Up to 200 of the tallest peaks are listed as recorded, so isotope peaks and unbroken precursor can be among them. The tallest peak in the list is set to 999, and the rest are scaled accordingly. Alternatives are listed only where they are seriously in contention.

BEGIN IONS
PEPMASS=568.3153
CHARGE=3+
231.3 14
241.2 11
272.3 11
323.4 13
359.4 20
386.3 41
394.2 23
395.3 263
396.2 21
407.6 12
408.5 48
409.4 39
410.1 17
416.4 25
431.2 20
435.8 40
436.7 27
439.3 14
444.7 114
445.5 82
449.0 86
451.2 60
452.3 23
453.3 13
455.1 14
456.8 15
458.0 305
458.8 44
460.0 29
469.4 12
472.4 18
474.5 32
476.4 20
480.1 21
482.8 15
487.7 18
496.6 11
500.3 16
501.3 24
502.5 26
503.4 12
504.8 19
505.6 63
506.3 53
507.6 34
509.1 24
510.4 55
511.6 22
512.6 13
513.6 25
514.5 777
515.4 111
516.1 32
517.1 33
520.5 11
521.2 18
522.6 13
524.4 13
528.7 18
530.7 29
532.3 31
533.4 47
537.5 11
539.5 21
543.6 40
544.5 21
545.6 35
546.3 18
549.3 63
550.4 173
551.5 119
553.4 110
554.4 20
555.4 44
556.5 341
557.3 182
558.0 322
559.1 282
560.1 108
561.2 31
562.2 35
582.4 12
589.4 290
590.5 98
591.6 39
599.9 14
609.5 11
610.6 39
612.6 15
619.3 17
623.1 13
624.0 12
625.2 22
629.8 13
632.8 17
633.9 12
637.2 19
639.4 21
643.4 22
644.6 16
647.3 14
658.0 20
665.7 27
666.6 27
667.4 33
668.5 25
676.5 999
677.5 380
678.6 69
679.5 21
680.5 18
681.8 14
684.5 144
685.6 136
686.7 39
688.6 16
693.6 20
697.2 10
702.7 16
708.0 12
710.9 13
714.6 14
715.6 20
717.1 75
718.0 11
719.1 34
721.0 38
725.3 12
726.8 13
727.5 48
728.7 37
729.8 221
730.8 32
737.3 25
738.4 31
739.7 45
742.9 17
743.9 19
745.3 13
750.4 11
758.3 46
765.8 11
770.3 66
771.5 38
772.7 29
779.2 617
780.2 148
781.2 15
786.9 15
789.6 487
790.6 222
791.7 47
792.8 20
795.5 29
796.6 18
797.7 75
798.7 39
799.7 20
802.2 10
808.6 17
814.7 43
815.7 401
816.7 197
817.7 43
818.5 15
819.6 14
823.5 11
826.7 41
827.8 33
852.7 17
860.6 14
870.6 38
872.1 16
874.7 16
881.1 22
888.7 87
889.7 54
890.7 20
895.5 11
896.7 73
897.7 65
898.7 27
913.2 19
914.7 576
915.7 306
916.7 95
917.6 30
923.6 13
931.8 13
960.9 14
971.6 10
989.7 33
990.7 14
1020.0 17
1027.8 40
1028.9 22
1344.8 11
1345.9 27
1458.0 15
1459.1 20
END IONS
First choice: IGTLDALMVLSDDLVK [probable, 90%]
Modified residues: none
Theoretical neutral mass: 1701.9223 Da
Precursor error: +1.1 ppm
Share of listed intensity explained: 56%
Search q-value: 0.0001
Protein: V-type proton ATPase subunit C (SELMODRAFT_111716, D8S9Y0)
Observed mass: 1701.924 Da
Order taken from the database: G2-L7, D13-L14
Marked peaks: {"395.3": "y7++", "444.7": "y8++", "449.0": "b9-H2O++", "458.0": "b9++", "474.5": "y4", "510.4": "y9++", "514.5": "b10++", "553.4": "b6-H2O", "554.4": "b6-H2O iso1", "558.0": "b11++", "589.4": "y5", "590.5": "y5 iso1", "666.6": "b7-H2O", "676.5": "y6", "677.5": "y6 iso1", "684.5": "b7", "729.8": "b14++", "779.2": "b15++", "789.6": "y7", "790.6": "y7 iso1", "795.5": "y15++", "815.7": "b8", "816.7": "b8 iso1", "888.7": "y8", "889.7": "y8 iso1", "914.7": "b9", "915.7": "b9 iso1", "1027.8": "b10", "1028.9": "b10 iso1"}

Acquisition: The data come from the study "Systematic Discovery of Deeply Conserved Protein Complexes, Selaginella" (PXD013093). Organism(s): Selaginella moellendorffii. Conditions of this sample: run type: fraction series; material: green tissue; extract: native protein extract, size exclusion chromatography; fraction: SEC fraction 26. Digestion: trypsin. MS instrument: Orbitrap Fusion Lumos. MS2 resolution: low (0.5 m/z tolerance).